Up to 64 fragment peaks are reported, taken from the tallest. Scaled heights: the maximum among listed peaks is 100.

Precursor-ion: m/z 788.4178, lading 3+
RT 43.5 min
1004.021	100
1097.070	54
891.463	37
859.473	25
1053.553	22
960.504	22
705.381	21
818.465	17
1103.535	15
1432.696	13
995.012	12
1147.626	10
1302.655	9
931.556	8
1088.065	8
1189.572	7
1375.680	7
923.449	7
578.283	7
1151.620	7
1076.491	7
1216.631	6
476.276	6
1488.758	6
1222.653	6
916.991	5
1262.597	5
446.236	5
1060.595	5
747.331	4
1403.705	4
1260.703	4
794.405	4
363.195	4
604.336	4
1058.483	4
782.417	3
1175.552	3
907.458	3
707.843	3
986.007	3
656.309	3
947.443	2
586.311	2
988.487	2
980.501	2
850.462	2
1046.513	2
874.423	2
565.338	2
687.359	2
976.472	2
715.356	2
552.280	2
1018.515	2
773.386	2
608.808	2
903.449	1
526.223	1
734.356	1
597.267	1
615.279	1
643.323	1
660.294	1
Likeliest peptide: GLSVSSDTRAEISELITQLESK (prob. 0.99)
Molecular formula: C99H171N27O39 | Monoisotopic mass: 2362.2227 Da | Intensity explained: 69% | Bonds covered: 15 of 21 | Observed mass: 2362.232 Da
Fragment assignments: 476.276: y4, 552.280: b11++, 604.336: y5, 608.808: b12++, 643.323: b13-H2O++, 687.359: y6-H2O, 705.381: y6, 707.843: b14-H2O++, 773.386: b15++, 782.417: p-H2O+++, 818.465: y7, 850.462: y15-H2O++, 859.473: y15++, 903.449: b9, 916.991: y16++, 931.556: y8, 960.504: y17++, 995.012: y18-H2O++, 1004.021: y18++, 1053.553: y19++, 1060.595: y9, 1088.065: y20-H2O++, 1097.070: y20++, 1103.535: b11, 1147.626: y10, 1216.631: b12, 1260.703: y11, 1432.696: b14

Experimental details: Taxonomy: Arabidopsis thaliana. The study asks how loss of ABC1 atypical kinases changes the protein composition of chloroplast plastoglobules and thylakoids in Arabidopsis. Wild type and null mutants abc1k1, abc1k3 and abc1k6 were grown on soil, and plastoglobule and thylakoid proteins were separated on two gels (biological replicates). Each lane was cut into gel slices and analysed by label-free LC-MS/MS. Sample details: strain: Col-0; time: 2.5 weeks growth; medium: soil, 16 hour photoperiod. Proteolytic enzyme: trypsin. Instrument | Q Exactive.